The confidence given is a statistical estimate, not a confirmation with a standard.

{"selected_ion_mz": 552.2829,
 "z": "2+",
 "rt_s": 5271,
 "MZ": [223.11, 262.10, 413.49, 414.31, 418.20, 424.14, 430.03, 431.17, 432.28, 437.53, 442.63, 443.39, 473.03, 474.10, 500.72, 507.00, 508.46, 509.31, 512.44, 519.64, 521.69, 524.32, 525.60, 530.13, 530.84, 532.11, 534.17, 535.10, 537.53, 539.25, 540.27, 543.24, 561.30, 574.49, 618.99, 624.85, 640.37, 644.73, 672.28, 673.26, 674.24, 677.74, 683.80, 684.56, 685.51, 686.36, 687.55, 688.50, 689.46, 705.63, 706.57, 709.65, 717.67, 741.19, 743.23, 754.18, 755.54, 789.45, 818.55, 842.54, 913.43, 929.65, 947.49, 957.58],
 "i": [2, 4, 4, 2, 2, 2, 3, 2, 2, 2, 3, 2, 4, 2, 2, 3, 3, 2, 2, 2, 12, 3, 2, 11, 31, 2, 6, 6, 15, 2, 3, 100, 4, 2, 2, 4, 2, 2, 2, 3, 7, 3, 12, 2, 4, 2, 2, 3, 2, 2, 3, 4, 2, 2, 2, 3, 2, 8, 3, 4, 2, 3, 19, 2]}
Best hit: (+43.01)-IGTDIEAVDK 90%
Theoretical neutral mass: 1102.5506 Da | From protein: Valine--tRNA ligase (valS, Q05873) | Taxon: Bacillus subtilis | Neutral mass: 1102.551 Da
Fragment annotation:
y9 947.49
y7 789.45
y5 561.30
b8 842.54
y2 262.10
b6 672.28

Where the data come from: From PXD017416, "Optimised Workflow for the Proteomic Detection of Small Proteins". Species sampled: Bacillus subtilis subsp. subtilis str. 168. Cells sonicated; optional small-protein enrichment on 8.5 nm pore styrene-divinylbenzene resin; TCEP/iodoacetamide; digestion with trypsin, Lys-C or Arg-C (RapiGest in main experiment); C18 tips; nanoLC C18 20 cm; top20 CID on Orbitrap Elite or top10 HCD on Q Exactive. The enzyme used for digestion was trypsin. Frag. method: CID. Fragment m/z values are accurate only to about 0.5.